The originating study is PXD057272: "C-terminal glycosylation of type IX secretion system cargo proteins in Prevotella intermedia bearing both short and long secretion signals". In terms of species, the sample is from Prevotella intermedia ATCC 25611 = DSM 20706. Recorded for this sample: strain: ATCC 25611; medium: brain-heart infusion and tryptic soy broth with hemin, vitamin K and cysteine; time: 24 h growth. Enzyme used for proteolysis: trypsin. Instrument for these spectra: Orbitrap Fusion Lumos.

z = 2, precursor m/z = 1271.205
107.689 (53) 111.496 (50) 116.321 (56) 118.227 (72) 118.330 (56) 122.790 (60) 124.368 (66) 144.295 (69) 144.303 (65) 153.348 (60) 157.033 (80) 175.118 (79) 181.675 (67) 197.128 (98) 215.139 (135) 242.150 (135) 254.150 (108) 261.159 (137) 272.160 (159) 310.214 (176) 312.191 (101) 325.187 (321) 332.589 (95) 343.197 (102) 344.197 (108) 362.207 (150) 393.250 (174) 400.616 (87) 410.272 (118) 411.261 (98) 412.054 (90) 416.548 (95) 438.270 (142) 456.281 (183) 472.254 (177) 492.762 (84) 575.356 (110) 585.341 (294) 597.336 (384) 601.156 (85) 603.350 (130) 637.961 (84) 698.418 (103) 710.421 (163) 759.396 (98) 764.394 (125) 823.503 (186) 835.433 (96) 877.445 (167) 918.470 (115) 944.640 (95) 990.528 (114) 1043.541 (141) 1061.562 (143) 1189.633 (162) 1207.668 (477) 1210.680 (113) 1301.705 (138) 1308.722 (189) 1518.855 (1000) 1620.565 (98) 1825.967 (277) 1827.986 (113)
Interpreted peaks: {"597.34": "y5", "710.42": "y6", "823.50": "y7", "1207.67": "y11", "1308.72": "y12", "1518.86": "y14", "1825.97": "y17", "242.15": "b3", "343.20": "b4", "456.28": "b5", "603.35": "b6", "325.19": "b4-H2O", "438.27": "b5-H2O", "585.34": "b6-H2O", "698.42": "b7-H2O", "575.36": "a6", "197.13": "internal-LT-H2O", "215.14": "internal-LT", "254.15": "internal-GLT-H2O", "261.16": "internal-LF", "272.16": "internal-GLT", "312.19": "internal-PIT", "344.20": "internal-TLF-H2O", "362.21": "internal-TLF"}
What it could be: {"AGLTLFLGSYPITPATDILHELAK": 0.90}
PTMs: none; Calculated mass: 2540.3890 Da; Explained intensity: 57%; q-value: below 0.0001